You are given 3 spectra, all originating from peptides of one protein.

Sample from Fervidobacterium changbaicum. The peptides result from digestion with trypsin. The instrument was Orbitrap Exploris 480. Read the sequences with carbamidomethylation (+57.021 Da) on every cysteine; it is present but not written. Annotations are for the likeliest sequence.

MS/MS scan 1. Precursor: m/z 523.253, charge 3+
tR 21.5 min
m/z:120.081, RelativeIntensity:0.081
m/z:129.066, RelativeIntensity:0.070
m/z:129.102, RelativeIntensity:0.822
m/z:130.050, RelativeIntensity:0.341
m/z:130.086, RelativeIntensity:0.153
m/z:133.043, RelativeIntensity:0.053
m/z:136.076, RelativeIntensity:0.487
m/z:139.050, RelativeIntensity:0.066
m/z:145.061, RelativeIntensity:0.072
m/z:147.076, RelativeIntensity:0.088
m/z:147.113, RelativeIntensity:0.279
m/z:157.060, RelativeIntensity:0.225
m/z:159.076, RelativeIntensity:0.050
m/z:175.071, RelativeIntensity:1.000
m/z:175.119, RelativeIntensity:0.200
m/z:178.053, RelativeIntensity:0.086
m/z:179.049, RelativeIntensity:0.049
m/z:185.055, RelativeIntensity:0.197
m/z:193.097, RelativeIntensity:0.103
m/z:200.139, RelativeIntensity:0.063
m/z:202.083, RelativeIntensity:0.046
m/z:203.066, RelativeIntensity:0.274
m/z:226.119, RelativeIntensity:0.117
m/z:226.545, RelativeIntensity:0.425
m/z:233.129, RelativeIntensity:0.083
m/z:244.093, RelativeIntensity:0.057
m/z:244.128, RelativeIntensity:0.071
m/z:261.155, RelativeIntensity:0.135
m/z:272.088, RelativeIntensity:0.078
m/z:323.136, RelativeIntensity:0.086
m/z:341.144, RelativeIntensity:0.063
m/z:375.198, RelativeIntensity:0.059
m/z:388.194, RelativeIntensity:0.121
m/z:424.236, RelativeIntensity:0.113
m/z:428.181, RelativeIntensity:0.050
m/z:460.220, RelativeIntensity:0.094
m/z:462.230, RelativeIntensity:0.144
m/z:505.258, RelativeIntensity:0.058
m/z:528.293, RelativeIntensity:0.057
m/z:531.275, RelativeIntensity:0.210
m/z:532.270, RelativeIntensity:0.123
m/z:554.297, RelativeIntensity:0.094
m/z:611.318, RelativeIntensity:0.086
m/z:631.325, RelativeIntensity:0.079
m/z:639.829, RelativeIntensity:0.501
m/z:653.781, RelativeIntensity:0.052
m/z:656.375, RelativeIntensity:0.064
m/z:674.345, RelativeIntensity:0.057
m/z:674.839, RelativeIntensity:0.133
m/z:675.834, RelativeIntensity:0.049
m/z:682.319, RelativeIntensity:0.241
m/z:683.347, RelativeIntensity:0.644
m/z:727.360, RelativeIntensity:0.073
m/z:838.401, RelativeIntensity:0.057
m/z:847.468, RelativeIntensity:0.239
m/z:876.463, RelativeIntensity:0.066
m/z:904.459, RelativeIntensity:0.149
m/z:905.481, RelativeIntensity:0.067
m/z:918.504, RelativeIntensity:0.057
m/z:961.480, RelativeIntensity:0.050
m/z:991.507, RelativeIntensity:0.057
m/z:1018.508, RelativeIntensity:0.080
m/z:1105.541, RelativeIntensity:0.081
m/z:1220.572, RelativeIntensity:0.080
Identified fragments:
175.071,a2
129.102,y1-H2O
683.347,y13^2+
639.829,y12^2+
136.076,imm(Y)
147.113,y1
203.066,b2
682.319,y6
185.055,b2-H2O
130.086,y1-NH3
462.230,y4
261.155,y2
674.839,y13-NH3^2+
554.297,y10^2+
611.318,y11^2+
631.325,y12-NH3^2+
272.088,b3-H2O
145.061,int(SG)
244.128,y2-NH3
375.198,y3
838.401,y8
674.345,y13-H2O^2+
202.083,int(SN)
Matches:
1) DSSGNLRGVGYSNNK (0.99)

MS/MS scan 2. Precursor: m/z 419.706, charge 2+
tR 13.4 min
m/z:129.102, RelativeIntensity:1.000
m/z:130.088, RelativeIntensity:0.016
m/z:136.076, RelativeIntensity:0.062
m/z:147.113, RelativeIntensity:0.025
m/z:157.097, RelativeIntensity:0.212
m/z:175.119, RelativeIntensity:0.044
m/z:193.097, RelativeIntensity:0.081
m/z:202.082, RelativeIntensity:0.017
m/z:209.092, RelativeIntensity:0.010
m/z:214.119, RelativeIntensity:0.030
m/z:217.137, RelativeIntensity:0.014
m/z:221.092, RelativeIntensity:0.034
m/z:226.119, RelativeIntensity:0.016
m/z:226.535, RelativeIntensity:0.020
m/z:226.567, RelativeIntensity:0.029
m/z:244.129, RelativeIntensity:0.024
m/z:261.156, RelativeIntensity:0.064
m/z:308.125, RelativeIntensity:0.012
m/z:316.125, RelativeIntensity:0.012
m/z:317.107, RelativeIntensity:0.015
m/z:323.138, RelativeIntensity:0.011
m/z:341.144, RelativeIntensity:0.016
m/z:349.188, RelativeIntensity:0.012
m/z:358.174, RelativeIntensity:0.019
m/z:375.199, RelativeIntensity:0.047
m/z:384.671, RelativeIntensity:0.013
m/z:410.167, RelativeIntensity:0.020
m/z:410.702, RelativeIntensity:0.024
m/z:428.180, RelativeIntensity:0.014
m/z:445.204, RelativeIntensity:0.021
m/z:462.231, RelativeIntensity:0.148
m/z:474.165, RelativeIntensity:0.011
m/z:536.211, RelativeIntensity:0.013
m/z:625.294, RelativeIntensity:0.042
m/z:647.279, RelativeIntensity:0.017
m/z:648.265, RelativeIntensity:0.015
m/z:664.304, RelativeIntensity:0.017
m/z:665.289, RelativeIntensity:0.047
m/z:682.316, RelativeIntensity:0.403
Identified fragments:
129.102,a2
682.316,y6
157.097,b2
462.231,y4
193.097,int(GY-CO)
261.156,y2
136.076,imm(Y)
375.199,y3
665.289,y6-NH3
625.294,y5
221.092,int(GY)
214.119,b3
147.113,y1
244.129,y2-NH3
410.702,parent-H2O^2+
445.204,y4-NH3
358.174,y3-NH3
664.304,y6-H2O
202.082,int(SN)
130.088,y1-NH3
308.125,int(GYS)
316.125,int(SNN)
Matches:
1) GVGYSNNK (0.99)

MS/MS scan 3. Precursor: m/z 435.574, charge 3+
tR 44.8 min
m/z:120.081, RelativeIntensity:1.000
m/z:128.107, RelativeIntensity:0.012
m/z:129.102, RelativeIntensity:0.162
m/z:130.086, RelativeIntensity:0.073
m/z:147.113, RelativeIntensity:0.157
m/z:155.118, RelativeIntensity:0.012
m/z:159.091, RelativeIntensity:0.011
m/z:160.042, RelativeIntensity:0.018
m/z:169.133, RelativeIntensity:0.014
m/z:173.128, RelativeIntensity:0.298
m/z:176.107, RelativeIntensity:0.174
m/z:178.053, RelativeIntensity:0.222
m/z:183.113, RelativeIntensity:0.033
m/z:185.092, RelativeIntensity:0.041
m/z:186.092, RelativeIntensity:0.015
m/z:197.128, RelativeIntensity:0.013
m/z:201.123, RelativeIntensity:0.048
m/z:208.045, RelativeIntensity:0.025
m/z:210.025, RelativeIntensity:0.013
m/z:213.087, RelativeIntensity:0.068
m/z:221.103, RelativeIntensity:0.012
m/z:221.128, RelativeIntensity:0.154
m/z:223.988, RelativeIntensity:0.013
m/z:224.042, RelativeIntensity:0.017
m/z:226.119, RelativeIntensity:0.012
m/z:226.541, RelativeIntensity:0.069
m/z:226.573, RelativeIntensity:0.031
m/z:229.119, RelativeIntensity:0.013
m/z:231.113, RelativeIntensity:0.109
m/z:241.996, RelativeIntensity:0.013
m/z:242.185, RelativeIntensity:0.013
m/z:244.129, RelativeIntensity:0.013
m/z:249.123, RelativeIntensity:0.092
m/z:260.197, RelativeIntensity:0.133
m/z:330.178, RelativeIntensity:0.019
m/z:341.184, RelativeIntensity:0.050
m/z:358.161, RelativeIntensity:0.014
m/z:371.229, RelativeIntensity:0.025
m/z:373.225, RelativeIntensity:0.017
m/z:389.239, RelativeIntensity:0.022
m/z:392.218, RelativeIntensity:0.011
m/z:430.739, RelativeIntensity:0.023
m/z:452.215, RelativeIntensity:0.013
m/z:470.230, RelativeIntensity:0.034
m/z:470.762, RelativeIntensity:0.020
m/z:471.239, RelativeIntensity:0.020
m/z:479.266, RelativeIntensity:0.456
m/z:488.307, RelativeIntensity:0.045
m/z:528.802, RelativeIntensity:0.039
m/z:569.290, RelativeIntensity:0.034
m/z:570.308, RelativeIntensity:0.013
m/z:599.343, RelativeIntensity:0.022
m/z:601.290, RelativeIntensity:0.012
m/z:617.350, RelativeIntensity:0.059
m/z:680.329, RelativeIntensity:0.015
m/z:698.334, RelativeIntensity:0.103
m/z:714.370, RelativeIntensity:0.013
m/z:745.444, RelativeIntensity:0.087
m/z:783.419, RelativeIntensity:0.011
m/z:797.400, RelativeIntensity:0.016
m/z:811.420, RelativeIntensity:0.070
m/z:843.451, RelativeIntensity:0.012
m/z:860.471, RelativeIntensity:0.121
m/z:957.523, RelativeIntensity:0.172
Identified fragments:
120.081,imm(F)
479.266,y8^2+
173.128,int(TV-CO)
957.523,y8
129.102,y1-H2O
147.113,y1
221.128,a2
260.197,y2
860.471,y7
231.113,b2-H2O
698.334,int(PDKEVE)
249.123,b2
745.444,y6
130.086,y1-NH3
213.087,int(PD)
617.350,y5
341.184,int(PDK)
201.123,int(TV)
488.307,y4
185.092,int(PD-CO)
528.802,y9^2+
569.290,int(PDKEV)
183.113,int(TV-H2O)
371.229,y3-H2O
430.739,y7^2+
599.343,y5-H2O
389.239,y3
330.178,b3-H2O
373.225,y6^2+
169.133,int(VP-CO)
358.161,int(EVE)
229.119,int(EV)
244.129,int(DK)
197.128,int(VP)
242.185,y2-H2O
843.451,y7-NH3
Matches:
1) FTVPDKEVEIK (0.99)

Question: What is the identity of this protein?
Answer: Ig-like domain (Group 3) (CBS1_04245, A0ABX5QRR5).

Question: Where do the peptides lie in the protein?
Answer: DSSGNLRGVGYSNNK (142-156), GVGYSNNK (149-156), FTVPDKEVEIK (550-560).

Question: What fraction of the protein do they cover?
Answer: 4%, that is 26 of 656 residues.